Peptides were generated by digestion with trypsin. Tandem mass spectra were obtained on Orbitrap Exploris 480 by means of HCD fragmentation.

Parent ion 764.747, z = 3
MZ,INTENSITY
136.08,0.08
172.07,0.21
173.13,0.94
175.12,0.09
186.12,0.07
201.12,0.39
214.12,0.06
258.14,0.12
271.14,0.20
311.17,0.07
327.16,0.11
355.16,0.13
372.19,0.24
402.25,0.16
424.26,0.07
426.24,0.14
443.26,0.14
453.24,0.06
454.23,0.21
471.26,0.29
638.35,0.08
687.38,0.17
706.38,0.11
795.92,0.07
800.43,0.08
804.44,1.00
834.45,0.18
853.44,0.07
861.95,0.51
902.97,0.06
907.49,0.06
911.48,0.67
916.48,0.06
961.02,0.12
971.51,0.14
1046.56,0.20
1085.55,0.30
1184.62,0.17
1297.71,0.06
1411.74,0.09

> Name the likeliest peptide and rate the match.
{"SLGNVVDPVNLVNHFGLDQVR": "90%"}

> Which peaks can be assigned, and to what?
- internal GN, 172.07
- a2, 173.13
- y1, 175.12
- internal NV-28, 186.12
- b2, 201.12
- internal NV, 214.12
- b3, 258.14
- internal GNV, 271.14
- internal PVN, 311.17
- b4-17, 355.16
- b4, 372.19
- y3, 402.25
- internal PVNL, 424.26
- a5, 443.26
- b5-18, 453.24
- b5-17, 454.23
- b5, 471.26
- y6, 687.38
- y12^2, 706.38
- y14-17^2, 795.92
- y14^2, 804.44
- y7, 834.45
- y15-17^2, 853.44
- y15^2, 861.95
- y16-17^2, 902.97
- y16^2, 911.48
- y17^2, 961.02
- y8, 971.51
- y19^2, 1046.56
- y9, 1085.55
- y10, 1184.62
- y11, 1297.71
- y12, 1411.74

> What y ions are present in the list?
y1, y3, y6, y7, y8, y9, y10, y11, y12, y14, y15, y16, y17 and y19.

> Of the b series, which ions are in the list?
b2, b3, b4 and b5.

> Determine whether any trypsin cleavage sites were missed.
None present.